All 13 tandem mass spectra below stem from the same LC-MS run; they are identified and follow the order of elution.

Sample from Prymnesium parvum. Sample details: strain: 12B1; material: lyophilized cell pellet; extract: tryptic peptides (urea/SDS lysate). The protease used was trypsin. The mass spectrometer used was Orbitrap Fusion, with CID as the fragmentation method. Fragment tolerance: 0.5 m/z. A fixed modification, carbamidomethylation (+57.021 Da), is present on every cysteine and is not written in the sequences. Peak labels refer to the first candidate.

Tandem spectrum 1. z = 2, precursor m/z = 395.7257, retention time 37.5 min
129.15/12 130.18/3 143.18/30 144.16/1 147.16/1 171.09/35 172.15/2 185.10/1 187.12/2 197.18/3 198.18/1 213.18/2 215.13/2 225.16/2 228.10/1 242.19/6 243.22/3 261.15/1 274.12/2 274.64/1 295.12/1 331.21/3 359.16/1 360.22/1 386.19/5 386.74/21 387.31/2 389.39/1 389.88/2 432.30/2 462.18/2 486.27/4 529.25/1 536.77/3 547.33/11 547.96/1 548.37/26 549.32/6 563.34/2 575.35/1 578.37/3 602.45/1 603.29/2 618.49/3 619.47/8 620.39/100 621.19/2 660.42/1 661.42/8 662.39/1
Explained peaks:
y(3) 331.21
y(5) 563.34
y(6) 620.39
b(2) 171.09
y(1)-18 129.15
y(6)-17 603.29
a(2) 143.18
precursor-18(2+) 386.74
Rank 1: AVGMTLAK (secure, 99%)
Bond coverage: 3 of 7; Protein match: Dihydrolipoamide acetyltransferase component of pyruvate dehydrogenase complex (AB1Y20_011740, A0AB34II98)

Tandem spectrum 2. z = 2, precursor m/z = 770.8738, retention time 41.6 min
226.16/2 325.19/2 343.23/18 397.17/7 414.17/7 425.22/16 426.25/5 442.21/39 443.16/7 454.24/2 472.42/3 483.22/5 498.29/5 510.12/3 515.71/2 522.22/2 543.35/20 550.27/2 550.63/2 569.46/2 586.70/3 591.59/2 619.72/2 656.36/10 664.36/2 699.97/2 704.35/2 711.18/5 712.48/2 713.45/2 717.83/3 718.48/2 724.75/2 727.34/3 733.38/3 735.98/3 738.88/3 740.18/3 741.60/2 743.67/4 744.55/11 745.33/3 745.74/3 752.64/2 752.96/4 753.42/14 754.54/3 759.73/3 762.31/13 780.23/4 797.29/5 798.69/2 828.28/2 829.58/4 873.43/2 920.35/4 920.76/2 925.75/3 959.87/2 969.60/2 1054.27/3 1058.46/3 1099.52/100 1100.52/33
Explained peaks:
y(8) 744.55
y(9) 873.43
y(11) 1099.52
b(3) 343.23
b(4) 442.21
b(7) 797.29
y(2)-18 226.16
y(8)-17 727.34
b(3)-18 325.19
b(4)-17 425.22
b(5)-17 522.22
a(4) 414.17
b(4)-17 13C 426.25
b(4) 13C 443.16
y(11) 13C 1100.52
Rank 1: VNEVPEEPGTSSAPK (probable, 90%)
Bond coverage: 4 of 14; Protein match: Uncharacterized protein (AB1Y20_009960, A0AB34K5I4)

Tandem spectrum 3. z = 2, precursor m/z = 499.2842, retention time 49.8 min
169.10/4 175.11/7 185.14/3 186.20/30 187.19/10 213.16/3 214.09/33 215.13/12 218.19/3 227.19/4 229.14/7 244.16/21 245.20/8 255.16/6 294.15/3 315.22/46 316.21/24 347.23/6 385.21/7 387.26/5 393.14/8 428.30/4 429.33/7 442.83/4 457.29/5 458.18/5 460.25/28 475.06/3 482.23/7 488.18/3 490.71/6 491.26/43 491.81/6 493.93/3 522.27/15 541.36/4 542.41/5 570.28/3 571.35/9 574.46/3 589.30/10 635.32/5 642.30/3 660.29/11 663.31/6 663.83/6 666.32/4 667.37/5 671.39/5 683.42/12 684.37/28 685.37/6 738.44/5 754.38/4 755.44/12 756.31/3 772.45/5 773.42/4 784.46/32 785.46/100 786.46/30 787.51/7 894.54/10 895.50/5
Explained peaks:
y(2) 244.16
y(3) 315.22
y(4) 428.30
y(5) 541.36
y(7) 784.46
b(2) 214.09
b(4) 457.29
b(5) 570.28
b(6) 683.42
b(7) 754.38
y(2)-17 227.19
b(6)-17 666.32
a(2) 186.20
precursor-17(2+) 491.26
Rank 1: NVNELIAPK (secure, 98%)
Bond coverage: 5 of 8; Protein match: phosphopyruvate hydratase (AB1Y20_018070, A0AB34JN10)

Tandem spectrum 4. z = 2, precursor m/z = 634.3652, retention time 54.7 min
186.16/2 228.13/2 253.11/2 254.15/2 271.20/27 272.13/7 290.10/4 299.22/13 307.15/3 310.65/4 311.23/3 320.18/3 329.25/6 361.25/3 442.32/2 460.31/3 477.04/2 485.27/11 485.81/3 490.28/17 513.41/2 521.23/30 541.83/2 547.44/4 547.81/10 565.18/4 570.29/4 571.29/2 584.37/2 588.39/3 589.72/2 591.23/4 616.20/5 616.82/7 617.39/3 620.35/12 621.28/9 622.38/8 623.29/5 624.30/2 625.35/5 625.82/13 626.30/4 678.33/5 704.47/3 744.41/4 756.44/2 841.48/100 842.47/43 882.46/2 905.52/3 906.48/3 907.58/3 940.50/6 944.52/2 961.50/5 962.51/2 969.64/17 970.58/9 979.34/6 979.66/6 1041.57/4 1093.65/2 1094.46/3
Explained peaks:
y(2) 361.25
y(3) 460.31
y(4) 588.39
y(6) 744.41
y(7) 841.48
y(8) 969.64
y(8)(2+) 485.27
b(3) 186.16
b(4) 299.22
b(11) 1093.65
b(11)(2+) 547.81
y(3)-18 442.32
a(4) 271.20
y(7) 13C 842.47
y(8) 13C 970.58
Rank 1: GAGIKPGVQVWR (secure, 99%)
Bond coverage: 8 of 11; Protein match: HP domain-containing protein (AB1Y20_017897, A0AB34JQ23)

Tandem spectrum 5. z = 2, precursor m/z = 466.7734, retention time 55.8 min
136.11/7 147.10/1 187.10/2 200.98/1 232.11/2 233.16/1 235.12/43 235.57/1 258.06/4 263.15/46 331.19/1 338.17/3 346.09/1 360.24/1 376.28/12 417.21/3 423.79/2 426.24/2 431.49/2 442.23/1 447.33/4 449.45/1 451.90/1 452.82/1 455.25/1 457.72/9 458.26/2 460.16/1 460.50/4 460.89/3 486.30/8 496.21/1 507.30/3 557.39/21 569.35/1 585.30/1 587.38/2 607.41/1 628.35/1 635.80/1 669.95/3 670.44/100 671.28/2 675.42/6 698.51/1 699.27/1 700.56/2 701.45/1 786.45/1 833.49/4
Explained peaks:
y(4) 486.30
y(5) 557.39
y(6) 670.44
y(7) 833.49
y(7)(2+) 417.21
b(2) 263.15
b(3) 376.28
b(4) 447.33
y(2)-18 258.06
a(2) 235.12
precursor-18(2+) 457.72
Y immonium 136.11
y(6) 13C 671.28
Rank 1: VYLAPIEK (secure, 99%)
Bond coverage: 4 of 7; Protein match: Xaa-Pro aminopeptidase (AB1Y20_007857, A0AB34IUY1)

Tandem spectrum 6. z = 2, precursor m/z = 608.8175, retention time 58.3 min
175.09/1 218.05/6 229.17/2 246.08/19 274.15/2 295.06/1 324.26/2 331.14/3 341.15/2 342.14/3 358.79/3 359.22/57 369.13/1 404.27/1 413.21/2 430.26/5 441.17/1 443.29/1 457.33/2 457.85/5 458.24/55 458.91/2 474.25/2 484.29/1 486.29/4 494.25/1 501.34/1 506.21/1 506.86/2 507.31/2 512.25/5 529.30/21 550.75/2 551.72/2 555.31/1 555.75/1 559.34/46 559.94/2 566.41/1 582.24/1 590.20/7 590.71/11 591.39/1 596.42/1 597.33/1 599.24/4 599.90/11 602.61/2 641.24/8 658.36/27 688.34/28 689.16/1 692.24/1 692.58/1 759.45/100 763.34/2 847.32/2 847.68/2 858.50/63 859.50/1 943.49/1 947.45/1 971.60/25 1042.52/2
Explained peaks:
y(5) 559.34
y(6) 688.34
y(7) 759.45
y(8) 858.50
y(9) 971.60
y(9)(2+) 486.29
b(2) 246.08
b(3) 359.22
b(4) 458.24
b(5) 529.30
b(6) 658.36
b(3)-17 342.14
b(5)-17 512.25
b(6)-17 641.24
a(2) 218.05
a(3) 331.14
a(4) 430.26
precursor-18(2+) 599.90
y(6) 13C 689.16
y(8) 13C 859.50
Rank 1: NMLVAEPSTVR (secure, 99%)
Bond coverage: 5 of 10; Protein match: Uncharacterized protein (AB1Y20_020885, A0AB34JUU1)

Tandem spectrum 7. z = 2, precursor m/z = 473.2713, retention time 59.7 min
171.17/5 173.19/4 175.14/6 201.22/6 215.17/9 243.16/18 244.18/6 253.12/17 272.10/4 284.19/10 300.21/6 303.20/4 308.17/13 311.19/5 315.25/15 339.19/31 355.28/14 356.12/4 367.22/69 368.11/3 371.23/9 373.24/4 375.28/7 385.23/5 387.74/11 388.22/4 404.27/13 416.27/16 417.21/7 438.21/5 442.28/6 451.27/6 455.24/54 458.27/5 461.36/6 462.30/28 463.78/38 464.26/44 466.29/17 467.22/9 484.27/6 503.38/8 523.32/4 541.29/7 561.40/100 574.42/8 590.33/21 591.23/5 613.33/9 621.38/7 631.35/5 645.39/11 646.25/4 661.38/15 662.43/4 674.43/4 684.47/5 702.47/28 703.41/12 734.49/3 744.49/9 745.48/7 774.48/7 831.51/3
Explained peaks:
y(3) 315.25
y(4) 462.30
y(5) 561.40
b(2) 201.22
b(3) 272.10
b(4) 385.23
b(5) 484.27
b(6) 631.35
b(7) 702.47
b(4)-18 367.22
b(5)-18 466.29
b(6)-18 613.33
b(7)-18 684.47
a(2) 173.19
precursor-18(2+) 464.26
b(4)-18 13C 368.11
b(7) 13C 703.41
Rank 1: EAAIVFAPK (secure, 99%)
Bond coverage: 6 of 8; Protein match: MIR domain-containing protein (AB1Y20_000761, A0AB34K5R9)

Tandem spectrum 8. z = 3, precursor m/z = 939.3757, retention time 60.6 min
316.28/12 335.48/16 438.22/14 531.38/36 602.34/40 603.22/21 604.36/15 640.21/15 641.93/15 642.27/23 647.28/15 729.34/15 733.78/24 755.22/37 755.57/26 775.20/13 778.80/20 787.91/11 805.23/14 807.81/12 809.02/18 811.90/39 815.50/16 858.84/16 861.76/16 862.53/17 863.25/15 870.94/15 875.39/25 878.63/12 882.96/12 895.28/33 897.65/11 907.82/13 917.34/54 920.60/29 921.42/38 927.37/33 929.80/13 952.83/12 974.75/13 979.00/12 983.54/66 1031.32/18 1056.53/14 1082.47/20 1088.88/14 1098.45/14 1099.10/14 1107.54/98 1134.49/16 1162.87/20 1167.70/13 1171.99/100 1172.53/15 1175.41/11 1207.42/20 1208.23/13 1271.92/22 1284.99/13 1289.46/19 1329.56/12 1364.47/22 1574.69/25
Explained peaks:
y(6) 640.21
y(7) 755.22
y(9) 983.54
y(10) 1082.47
y(15)(2+) 811.90
y(21)(2+) 1107.54
y(22)(2+) 1171.99
y(23)(2+) 1207.42
y(24)(2+) 1271.92
y(25)(2+) 1329.56
y(26)(3+) 920.60
b(9) 862.53
b(16) 1574.69
b(16)(2+) 787.91
b(18)(2+) 917.34
b(20)(2+) 1031.32
b(21)(2+) 1088.88
b(25)(2+) 1284.99
b(7)-18 642.27
b(8)-18 729.34
b(16)-18(2+) 778.80
b(17)-18(2+) 858.84
Rank 1: GTDEAEGSDGFQHGGECVDIDSASM[Oxidation]TK (secure, 99%)
Bond coverage: 14 of 26; Protein match: Glucosylceramidase (AB1Y20_005708, A0AB34J2U4)

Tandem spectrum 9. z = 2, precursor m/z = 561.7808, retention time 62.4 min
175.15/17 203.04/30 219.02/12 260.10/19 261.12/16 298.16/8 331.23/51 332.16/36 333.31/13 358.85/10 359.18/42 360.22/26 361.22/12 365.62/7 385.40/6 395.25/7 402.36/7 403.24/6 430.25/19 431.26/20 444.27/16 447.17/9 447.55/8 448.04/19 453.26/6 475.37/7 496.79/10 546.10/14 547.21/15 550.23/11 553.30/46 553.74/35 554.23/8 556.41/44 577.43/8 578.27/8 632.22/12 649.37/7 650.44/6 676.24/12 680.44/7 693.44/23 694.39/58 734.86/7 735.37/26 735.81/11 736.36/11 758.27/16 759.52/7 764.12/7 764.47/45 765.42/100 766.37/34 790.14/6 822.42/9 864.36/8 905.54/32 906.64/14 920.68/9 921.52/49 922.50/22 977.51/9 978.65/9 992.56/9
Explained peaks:
y(4) 447.17
y(6) 693.44
y(7) 764.47
b(2) 203.04
b(3) 260.10
b(4) 359.18
b(5) 430.25
b(6) 577.43
a(2) 175.15
a(4) 331.23
b(7) or y(6)-17 676.24
precursor-17(2+) 553.74
Rank 1: MAGVAFVDGQK (secure, 99%)
Bond coverage: 6 of 10; Protein match: 3-hydroxyacyl-[acyl-carrier-protein] dehydratase (AB1Y20_014401, A0AB34IF45)

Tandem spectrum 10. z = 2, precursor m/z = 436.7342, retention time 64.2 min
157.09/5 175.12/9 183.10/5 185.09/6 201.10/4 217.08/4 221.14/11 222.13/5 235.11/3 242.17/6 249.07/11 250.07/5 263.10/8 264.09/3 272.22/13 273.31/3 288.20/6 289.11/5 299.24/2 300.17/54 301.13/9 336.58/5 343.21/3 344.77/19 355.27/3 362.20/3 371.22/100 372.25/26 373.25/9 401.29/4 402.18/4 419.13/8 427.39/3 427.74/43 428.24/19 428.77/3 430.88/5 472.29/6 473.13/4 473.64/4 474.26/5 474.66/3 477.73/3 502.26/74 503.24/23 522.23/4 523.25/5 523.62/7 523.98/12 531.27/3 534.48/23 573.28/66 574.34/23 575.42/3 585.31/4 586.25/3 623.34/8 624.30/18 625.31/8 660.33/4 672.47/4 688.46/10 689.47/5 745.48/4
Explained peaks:
y(1) 175.12
y(4) 502.26
y(5) 573.28
y(6) 672.47
b(2) 201.10
b(3) 300.17
y(1)-18 157.09
b(2)-18 183.10
a(3) 272.22
a(4) 343.21
a(5) 474.26
y(3) or b(4) 371.22
precursor-18(2+) 427.74
y(4) 13C 503.24
y(5) 13C 574.34
Rank 1: [Acetyl]-SAVAMPVR (secure, 99%)
Bond coverage: 4 of 7; Protein match: 26S proteasome regulatory subunit RPN2 C-terminal domain-containing protein (AB1Y20_019480, A0AB34JV60)

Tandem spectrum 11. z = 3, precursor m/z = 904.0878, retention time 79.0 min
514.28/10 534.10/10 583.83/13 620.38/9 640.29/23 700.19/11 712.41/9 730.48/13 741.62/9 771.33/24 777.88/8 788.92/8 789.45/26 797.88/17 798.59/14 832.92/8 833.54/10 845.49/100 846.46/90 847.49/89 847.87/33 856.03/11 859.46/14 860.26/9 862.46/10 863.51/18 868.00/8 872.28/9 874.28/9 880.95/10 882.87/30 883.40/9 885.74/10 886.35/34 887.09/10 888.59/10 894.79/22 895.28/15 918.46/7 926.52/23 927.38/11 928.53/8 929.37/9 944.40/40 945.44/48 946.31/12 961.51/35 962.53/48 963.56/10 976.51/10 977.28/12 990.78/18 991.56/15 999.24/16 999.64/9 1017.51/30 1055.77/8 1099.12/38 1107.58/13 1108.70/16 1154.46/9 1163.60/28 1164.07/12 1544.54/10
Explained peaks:
y(11)(2+) 583.83
y(12)(2+) 640.29
y(16)(2+) 847.87
y(17)(2+) 882.87
y(18)(2+) 926.52
y(20)(2+) 1055.77
y(21)(2+) 1099.12
y(22)(2+) 1163.60
y(24)(3+) 832.92
b(5) 514.28
b(7) 730.48
b(8) 859.46
b(10) 1017.51
b(15) 1544.54
b(18)(2+) 885.74
b(7)-18 712.41
a(9) 918.46
Rank 1: VDAVESEESAPEGMLPGAHSTAQELR (probable, 90%)
Bond coverage: 11 of 25; Protein match: L-ascorbate peroxidase (AB1Y20_022242, A0AB34JI96)

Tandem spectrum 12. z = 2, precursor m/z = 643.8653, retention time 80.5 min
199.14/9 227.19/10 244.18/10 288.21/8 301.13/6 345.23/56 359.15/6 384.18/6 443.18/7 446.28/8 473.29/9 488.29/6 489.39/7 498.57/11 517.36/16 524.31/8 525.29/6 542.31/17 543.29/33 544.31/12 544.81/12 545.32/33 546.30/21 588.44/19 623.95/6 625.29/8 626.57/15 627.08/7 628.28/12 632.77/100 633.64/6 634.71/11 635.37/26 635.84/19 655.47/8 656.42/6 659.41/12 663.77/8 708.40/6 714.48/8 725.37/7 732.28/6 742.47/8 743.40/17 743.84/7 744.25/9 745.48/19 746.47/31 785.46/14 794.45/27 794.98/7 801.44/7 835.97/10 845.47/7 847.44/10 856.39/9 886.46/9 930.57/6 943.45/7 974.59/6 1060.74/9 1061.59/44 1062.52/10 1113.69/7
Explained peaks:
y(2) 288.21
y(3) 359.15
y(4) 488.29
y(5) 545.32
y(7) 745.48
b(2) 227.19
b(4) 443.18
b(5) 542.31
b(6) 655.47
b(7) 742.47
b(5)-18 524.31
b(7)-17 725.37
a(2) 199.14
a(7) 714.48
precursor-18(2+) 634.71
Rank 1: IISEVISGEALR (secure, 99%)
Bond coverage: 8 of 11; Protein match: Cytosol aminopeptidase domain-containing protein (AB1Y20_005256, A0AB34J5C9)

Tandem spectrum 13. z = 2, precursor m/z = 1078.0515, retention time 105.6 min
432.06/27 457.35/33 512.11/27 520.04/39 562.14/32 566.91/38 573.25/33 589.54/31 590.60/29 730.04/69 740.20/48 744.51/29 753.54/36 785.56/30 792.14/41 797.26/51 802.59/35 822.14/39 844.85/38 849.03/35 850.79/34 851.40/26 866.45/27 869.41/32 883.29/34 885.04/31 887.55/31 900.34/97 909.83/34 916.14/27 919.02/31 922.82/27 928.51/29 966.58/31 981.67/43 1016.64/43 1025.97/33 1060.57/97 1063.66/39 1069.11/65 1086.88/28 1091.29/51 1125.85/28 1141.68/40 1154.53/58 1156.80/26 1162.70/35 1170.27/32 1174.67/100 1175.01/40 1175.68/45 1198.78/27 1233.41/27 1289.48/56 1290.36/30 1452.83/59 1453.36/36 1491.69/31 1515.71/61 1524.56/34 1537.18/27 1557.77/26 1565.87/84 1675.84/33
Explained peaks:
y(11) 1174.67
y(12) 1289.48
y(13) 1452.83
y(14) 1565.87
b(8) 866.45
b(9) 981.67
b(16) 1675.84
y(11)-18 1156.80
b(6)-17 573.25
precursor-18(2+) 1069.11
y(12) 13C 1290.36
Rank 1: YAINGALYDPLGLSNIFDAK (probable, 90%)
Bond coverage: 5 of 19; Protein match: Uncharacterized protein (AB1Y20_005869, A0AB34J0Z9)